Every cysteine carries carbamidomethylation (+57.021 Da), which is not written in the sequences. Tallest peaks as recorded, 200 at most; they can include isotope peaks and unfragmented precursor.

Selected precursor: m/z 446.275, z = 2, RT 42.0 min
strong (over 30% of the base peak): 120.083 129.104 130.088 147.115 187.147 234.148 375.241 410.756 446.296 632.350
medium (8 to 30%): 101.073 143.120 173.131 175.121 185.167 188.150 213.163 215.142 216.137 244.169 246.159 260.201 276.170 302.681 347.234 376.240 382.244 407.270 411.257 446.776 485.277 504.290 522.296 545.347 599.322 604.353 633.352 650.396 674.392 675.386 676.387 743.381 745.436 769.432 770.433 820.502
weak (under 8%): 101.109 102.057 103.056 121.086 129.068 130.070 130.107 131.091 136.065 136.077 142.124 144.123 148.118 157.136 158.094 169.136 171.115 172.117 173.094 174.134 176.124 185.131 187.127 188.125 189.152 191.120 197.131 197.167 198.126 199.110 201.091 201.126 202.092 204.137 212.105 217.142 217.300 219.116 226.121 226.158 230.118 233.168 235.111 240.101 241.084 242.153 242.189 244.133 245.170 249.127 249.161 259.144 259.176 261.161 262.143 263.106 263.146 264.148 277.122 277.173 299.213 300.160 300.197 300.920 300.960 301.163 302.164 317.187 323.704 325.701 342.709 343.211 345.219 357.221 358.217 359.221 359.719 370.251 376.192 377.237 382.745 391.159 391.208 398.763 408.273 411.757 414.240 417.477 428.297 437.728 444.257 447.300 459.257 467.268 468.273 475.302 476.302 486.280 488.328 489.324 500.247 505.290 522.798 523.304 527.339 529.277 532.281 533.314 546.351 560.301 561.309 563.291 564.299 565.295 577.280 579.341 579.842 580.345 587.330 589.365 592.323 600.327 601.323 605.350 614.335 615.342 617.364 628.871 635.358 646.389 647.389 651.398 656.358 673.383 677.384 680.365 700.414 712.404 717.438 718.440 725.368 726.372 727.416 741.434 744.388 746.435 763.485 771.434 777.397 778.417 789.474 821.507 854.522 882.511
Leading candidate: AGLKDFIK (0.99)
Modified residues: none | Chemical formula: C42H70N10O11 | Theoretical neutral mass: 890.5226 Da | Cleavages seen: 7 of 7 | Species: Carnobacterium maltaromaticum | Order not fixed by the main ion series: none
Fragment ions:
y1 +K	147.12
y2 +I	260.20
y3 +F	407.27
y4 +D	522.30
y5 +K	650.40
y5^2+	325.70
y6 +L	763.49
y6^2+	382.24
y7 +G	820.50
y7^2+	410.76
b2 +AG	129.07
b3 +L	242.15
b4 +K	370.25
b5 +D	485.28
b6 +F	632.35
b7 +I	745.44
y1-H2O	129.10
y1-NH3	130.09
y2-H2O	242.19
y4-H2O	504.29
y5-NH3^2+	317.19
b5-H2O	467.27
b6-H2O	614.34
b7-H2O	727.42
a2	101.07
a6	604.35
a7	717.44
int GLK	299.21
int LKD	357.22
int DFI	376.19
int GLKD	414.24
immonium K	101.11
immonium F	120.08
immonium F 13C	121.09
b2 13C	130.07
y1-H2O 13C	130.11
y1-NH3 13C	131.09
y1 13C	148.12
y6^2+ 13C	382.75
y3 13C	408.27
y7^2+ 13C	411.26
y7^2+ 13C2	411.76
b5-H2O 13C	468.27
b5 13C	486.28
y4-H2O 13C	505.29
y4 13C	523.30
a6 13C	605.35
b6-H2O 13C	615.34
b6 13C	633.35
y5 13C	651.40
a7 13C	718.44
b7 13C	746.44
y7 13C	821.51

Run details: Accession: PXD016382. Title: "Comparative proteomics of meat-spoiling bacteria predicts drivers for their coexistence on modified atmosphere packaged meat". Cells lysed in 8 M urea by bead beating, reduced (DTT), alkylated (chloroacetamide), trypsin digested, desalted; nanoLC C18 50 min gradient on Q Exactive HF-X, DDA, HCD, positive mode, label-free quantification. Sample details: material: bacterial cells; medium: meat simulation medium; time: exponential growth phase. Proteolysis was carried out with trypsin. Acquired on Q Exactive HF-X with HCD.